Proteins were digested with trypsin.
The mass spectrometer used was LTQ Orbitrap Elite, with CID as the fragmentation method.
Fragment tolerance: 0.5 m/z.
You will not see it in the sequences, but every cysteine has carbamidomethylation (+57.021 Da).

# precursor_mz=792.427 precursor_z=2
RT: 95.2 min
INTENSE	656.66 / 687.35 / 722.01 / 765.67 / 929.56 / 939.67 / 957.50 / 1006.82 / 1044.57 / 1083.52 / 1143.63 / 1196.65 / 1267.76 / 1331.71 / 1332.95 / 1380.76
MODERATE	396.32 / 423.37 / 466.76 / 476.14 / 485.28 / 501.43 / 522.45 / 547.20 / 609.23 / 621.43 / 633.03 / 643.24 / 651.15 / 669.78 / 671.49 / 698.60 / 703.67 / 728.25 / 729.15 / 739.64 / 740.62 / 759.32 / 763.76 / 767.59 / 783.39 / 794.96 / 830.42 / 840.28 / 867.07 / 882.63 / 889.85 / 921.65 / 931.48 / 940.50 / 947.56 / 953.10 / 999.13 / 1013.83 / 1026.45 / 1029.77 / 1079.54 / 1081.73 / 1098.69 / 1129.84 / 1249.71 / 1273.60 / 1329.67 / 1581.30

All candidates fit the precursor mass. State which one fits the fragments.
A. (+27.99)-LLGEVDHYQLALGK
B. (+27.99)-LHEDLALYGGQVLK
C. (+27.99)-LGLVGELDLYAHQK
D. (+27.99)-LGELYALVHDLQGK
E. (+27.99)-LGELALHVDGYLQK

A.

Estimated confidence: 0.85
Peaks accounted for:
| m/z | ion |
|---|---|
| 423.37 | b4-H2O |
| 501.43 | y5 |
| 722.01 | y13^2 |
| 783.39 | prec-H2O^2 |
| 929.56 | y8 |
| 1044.57 | y9 |
| 1083.52 | b9 |
| 1143.63 | y10 |
| 1196.65 | b10 |
| 1249.71 | b11-H2O |
| 1267.76 | b11 |
| 1329.67 | y12 |
| 1380.76 | b12 |